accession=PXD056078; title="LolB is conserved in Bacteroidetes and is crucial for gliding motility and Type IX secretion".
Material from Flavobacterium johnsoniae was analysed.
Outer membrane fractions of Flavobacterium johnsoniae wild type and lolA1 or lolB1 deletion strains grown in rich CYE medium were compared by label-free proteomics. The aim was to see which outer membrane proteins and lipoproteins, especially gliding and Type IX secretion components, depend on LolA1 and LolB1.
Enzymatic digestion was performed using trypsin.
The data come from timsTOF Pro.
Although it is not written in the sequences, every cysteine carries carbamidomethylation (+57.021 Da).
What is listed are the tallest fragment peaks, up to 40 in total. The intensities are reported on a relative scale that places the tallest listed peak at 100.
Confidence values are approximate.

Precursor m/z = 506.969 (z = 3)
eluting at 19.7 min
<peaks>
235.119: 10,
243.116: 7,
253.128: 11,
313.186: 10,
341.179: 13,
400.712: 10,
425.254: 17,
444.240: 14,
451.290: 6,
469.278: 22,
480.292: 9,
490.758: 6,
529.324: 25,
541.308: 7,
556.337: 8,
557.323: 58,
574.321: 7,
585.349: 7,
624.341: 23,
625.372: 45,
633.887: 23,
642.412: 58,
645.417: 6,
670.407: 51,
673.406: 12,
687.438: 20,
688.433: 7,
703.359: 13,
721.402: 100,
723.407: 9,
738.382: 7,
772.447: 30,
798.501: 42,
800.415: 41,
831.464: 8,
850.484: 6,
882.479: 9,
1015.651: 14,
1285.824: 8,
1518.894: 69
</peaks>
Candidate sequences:
1. RGMVIIKPGSVKPH, 99%
Modifications: none | Elemental formula: C68H119N21O16S | Monoisotopic mass: 1517.8864 Da | Bond coverage: 7 of 13 | Species: Flavobacterium johnsoniae | Observed mass: 1517.885 Da | Cleavage: one end was not made by the enzyme
Fragment annotation: 253.128 [y2], 480.292 [y4], 624.341 [y6], 721.402 [y7], 425.254 [y8++], 444.240 [b4], 557.323 [b5], 670.407 [b6], 798.501 [b7], 633.887 [b12++], 235.119 [y2-H2O], 529.324 [y10-H2O++], 625.372 [b12-NH3++], 673.406 [b13-H2O++], 642.412 [a6], 1518.894 [parent], 341.179 [PGSV internal], 469.278 [PGSVK internal]